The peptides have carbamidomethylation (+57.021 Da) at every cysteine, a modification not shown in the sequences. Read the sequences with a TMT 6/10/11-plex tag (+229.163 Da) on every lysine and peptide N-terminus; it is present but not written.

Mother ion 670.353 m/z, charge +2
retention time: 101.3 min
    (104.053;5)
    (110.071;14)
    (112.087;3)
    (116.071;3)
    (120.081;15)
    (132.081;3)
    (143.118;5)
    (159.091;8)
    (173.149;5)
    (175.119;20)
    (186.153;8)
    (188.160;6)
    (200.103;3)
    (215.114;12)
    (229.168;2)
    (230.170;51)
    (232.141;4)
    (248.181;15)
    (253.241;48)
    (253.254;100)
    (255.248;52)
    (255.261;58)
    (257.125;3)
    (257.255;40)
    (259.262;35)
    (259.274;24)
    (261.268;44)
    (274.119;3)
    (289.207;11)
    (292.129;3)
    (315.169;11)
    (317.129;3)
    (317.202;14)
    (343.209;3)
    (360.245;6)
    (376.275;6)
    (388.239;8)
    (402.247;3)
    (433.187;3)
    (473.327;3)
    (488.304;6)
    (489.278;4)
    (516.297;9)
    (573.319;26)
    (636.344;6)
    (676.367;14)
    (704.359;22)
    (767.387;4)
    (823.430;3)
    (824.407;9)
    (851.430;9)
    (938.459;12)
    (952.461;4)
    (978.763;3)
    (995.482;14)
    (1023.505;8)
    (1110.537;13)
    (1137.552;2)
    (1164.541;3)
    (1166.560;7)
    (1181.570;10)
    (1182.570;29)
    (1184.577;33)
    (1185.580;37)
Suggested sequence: SAQGMFSGIGR, 99%
Monoisotopic mass: 1338.6917 Da; Intensity explained: 33%; Bonds covered: 10 of 10; Protein: Nuclear pore complex protein Nup133 (MGAL_10B055913, A0A8B6BH84); Protein positions: 182-192; Taxon: Mytilus galloprovincialis
Identified fragments:
    (104.053;5) immonium M
    (110.071;14) unassigned
    (112.087;3) immonium R-NH3
    (116.071;3) unassigned
    (120.081;15) immonium F
    (132.081;3) unassigned
    (143.118;5) unassigned
    (159.091;8) unassigned
    (173.149;5) unassigned
    (175.119;20) y_1
    (186.153;8) unassigned
    (188.160;6) unassigned
    (200.103;3) unassigned
    (215.114;12) y_2-NH3
    (229.168;2) unassigned
    (230.170;51) tag ion
    (232.141;4) y_2
    (248.181;15) unassigned
    (253.241;48) unassigned
    (253.254;100) unassigned
    (255.248;52) unassigned
    (255.261;58) unassigned
    (257.125;3) int(AQG)
    (257.255;40) unassigned
    (259.262;35) unassigned
    (259.274;24) unassigned
    (261.268;44) unassigned
    (274.119;3) int(FSG-H2O)
    (289.207;11) a_1
    (292.129;3) int(FSG)
    (315.169;11) unassigned
    (317.129;3) int(QGM)
    (317.202;14) b_1
    (343.209;3) unassigned
    (360.245;6) a_2
    (376.275;6) unassigned
    (388.239;8) b_2
    (402.247;3) y_4
    (433.187;3) unassigned
    (473.327;3) unassigned
    (488.304;6) a_3
    (489.278;4) y_5
    (516.297;9) b_3
    (573.319;26) b_4
    (636.344;6) y_6
    (676.367;14) a_5
    (704.359;22) b_5
    (767.387;4) y_7
    (823.430;3) a_6
    (824.407;9) y_8
    (851.430;9) b_6
    (938.459;12) b_7
    (952.461;4) y_9
    (978.763;3) unassigned
    (995.482;14) b_8
    (1023.505;8) y_10
    (1110.537;13) unassigned
    (1137.552;2) unassigned
    (1164.541;3) unassigned
    (1166.560;7) unassigned
    (1181.570;10) unassigned
    (1182.570;29) unassigned
    (1184.577;33) unassigned
    (1185.580;37) unassigned

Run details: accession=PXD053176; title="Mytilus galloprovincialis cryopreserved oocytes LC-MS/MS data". Taxonomy: Mytilus galloprovincialis. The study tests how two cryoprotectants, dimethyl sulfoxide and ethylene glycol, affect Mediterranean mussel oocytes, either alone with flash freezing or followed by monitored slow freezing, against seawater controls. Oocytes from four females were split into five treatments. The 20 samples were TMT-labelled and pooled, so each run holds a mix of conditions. The sample: material: oocytes; multiplexed conditions: seawater control, DMSO 1.5 M, ethylene glycol 1.5 M, each cryoprotectant with flash freezing or monitored slow freezing; fraction: 7. Proteins were subjected to digestion with trypsin. Instrument = LTQ Orbitrap Elite.